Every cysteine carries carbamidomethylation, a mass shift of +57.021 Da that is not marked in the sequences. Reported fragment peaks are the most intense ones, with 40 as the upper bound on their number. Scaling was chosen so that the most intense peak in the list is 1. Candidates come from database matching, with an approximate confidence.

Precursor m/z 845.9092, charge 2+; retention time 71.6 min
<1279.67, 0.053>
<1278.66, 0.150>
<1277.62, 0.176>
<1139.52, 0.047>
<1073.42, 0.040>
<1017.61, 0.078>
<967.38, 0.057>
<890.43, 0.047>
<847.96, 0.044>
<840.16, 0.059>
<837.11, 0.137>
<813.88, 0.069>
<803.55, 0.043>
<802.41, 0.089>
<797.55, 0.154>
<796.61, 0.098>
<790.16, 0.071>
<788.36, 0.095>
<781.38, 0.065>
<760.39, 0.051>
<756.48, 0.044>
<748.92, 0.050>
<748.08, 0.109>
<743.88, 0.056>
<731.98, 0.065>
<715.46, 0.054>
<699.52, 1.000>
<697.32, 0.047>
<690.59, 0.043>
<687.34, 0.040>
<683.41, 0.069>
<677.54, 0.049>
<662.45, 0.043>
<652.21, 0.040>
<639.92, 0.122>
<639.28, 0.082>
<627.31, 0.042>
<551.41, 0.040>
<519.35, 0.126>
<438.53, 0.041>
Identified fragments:
* 1277.62 = y(12)
* 1278.66 = y(12) isotope
* 837.11 = prec-H2O++
* 519.35 = y(5)
* 802.41 = b(7) or y(8)
* 639.28 = y(12)++
* 1017.61 = y(10)
* 781.38 = y(15)++
* 1073.42 = b(10)
* 687.34 = y(7)-H2O
Rank 1: ENGLPYQSPSVPGSMK (prob. 90%)
Modified residues: none; Molecular formula: C73H115N19O25S; Calculated monoisotopic mass: 1689.8032 Da; Explained intensity: 26%; Bond coverage: 5 of 15; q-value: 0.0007; From protein: Histone-lysine N-methyltransferase, H3 lysine-79 specific (DOT1L, Q8TEK3); Protein positions: 809-824; Species: Homo sapiens; Stretches of unproven order: N2-L4, P5-Y6, Q7-S10, P12-K16

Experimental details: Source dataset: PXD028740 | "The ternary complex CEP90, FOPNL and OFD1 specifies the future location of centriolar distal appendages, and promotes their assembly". The sample was sourced from Homo sapiens. BioID proximity labelling with FOPNL as bait was used to find proteins near the centrosomal pool of FOPNL in human cells. Centrosome-nucleus complexes from Flp-In HEK293 cells expressing myc-BirA-FOPNL or myc-BirA alone were purified on streptavidin and analysed by label-free LC-MS/MS, with 2 and 3 replicates respectively. Experimental condition: strain: HEK293 Flp-In T-REx; material: centrosome-nucleus complexes; extract: streptavidin pull-down (BioID). The digestion used trypsin. The peptide ions were fragmented by CID; the mass spectrometer was Orbitrap Fusion. Low-resolution MS/MS; allow 0.5 m/z on fragment masses.